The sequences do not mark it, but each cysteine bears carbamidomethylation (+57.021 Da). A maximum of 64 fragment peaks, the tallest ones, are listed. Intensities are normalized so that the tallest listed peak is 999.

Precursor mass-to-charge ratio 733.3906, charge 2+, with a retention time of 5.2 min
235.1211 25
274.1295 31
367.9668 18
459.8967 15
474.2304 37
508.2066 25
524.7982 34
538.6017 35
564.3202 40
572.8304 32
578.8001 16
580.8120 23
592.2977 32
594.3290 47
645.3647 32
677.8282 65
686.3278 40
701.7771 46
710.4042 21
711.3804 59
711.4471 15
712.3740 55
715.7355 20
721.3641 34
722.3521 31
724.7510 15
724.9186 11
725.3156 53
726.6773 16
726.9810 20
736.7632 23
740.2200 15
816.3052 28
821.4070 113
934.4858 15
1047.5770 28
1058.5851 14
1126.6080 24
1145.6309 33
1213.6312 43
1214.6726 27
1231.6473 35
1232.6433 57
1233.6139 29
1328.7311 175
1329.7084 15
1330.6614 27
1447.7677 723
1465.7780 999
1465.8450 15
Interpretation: HPSPLLTQTQTSR
Certainty: very strong
Could also be: n/a
Mods: none | Elemental formula: C62H104N20O21 | Precursor mass error: -1.3 ppm | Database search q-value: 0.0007 | Species: Mus musculus | Neutral mass: 1464.767 Da
Fragment annotation: 592.2977 (y5), 821.4070 (y7), 934.4858 (y8), 1047.5770 (y9), 572.8304 (y10²⁺), 1231.6473 (y11), 1328.7311 (y12), 235.1211 (b2), 645.3647 (b6), 474.2304 (y4-NH3), 1126.6080 (y10-H2O), 1213.6312 (y11-H2O), 1465.7780 (p)

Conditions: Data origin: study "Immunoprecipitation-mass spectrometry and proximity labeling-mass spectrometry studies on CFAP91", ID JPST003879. Source organism: Mus musculus. The sample: method: nanoLC-MS/MS, timsTOF Pro. Digest: trypsin.